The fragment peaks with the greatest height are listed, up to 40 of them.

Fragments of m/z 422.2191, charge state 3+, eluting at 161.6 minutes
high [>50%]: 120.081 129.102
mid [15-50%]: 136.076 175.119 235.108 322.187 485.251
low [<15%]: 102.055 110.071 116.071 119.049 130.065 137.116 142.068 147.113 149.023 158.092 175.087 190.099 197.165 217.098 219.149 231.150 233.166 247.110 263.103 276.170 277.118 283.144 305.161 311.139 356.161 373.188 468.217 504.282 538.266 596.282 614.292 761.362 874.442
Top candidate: DFKIFEYFR (prob. 99%)
Elemental formula: C63H85N13O15
Monoisotopic mass: 1263.6288 Da
Precursor mass error: +5.3 ppm
Matched intensity: 74%
Species: Homo sapiens
Matched peaks: 120.081 -> imm F; 136.076 -> imm Y; 175.119 -> y(1); 485.251 -> y(3); 235.108 -> a(2); 322.187 -> y(2); 102.055 -> imm E; 761.362 -> y(5); 614.292 -> y(4); 305.161 -> y(2)-NH3; 596.282 -> y(4)-H2O; 158.092 -> y(1)-NH3; 874.442 -> y(6); 504.282 -> b(4); 283.144 -> internal YF-CO; 373.188 -> b(3)-H2O; 277.118 -> internal FE; 276.170 -> internal FK; 311.139 -> internal YF; 263.103 -> b(2)

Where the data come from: The sample derives from Homo sapiens. Recorded for this sample: material: breast tumour tissue (FFPE) spiked with super-SILAC mix. The digestion used trypsin. Fragmentation | HCD.